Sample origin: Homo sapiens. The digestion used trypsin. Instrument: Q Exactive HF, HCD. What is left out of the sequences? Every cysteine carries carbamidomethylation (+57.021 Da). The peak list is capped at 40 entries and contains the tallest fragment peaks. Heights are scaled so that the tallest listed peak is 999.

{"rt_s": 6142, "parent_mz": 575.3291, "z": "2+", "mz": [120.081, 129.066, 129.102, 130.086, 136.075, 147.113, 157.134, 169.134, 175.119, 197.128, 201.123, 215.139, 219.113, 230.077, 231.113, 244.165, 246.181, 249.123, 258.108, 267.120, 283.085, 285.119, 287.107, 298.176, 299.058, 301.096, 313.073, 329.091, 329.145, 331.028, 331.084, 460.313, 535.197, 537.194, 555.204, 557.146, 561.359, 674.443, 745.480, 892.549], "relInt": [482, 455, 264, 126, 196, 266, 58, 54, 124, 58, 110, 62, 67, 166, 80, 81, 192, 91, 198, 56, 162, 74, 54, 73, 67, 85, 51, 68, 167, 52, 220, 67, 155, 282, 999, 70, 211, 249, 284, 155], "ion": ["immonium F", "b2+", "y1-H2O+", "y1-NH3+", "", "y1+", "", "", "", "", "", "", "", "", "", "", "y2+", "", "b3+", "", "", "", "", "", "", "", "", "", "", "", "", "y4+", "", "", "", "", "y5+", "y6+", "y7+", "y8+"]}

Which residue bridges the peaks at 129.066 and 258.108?
Taking the difference yields 129.042, in agreement with glutamate (E), residue mass 129.043.

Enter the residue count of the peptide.
The peptide is 11 residues long.

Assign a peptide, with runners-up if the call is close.
GAEFALTTIVK
Probability correct: 0.99
Other possibilities: nothing close

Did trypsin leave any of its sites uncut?
None present.